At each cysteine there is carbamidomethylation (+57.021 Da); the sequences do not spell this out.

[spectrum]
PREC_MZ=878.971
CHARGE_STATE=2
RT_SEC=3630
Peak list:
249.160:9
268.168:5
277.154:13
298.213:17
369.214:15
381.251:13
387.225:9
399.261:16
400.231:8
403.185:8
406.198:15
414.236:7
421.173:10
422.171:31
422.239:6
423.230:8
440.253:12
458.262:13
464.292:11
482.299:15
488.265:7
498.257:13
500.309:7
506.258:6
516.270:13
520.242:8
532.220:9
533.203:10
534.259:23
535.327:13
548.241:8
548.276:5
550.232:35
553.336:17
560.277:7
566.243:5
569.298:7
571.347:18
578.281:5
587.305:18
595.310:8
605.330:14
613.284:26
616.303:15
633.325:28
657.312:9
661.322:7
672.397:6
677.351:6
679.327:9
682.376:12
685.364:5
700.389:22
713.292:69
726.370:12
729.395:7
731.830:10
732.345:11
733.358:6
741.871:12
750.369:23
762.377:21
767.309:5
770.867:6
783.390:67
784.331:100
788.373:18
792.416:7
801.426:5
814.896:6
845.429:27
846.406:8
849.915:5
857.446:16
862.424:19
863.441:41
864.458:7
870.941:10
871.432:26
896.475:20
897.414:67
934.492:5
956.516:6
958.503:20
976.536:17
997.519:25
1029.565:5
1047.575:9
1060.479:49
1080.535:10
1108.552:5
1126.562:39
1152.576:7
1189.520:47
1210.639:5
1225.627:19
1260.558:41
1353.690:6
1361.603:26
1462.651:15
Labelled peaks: 400.231 (y(3) +PQR); 616.303 (y(5) +TD); 729.395 (y(6) +I); 857.446 (y(7) +Q); 956.516 (y(8) +V); 801.426 (b(7))
Interpretation: LQVFQNAVQITDPQR
Posterior probability: 0.90
Runners-up: none close
Molecular formula: C77H125N23O24; Bond coverage: 5 of 14; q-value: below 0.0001; Protein: Tr-type G domain-containing protein (EDS130_LOCUS2013, A0A814IXH0)

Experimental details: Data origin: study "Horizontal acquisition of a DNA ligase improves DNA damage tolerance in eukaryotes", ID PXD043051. The material is from Adineta vaga. Conditions of this sample: material: whole animal soluble protein extract. Proteolysis was carried out with trypsin. Instrument | timsTOF Pro.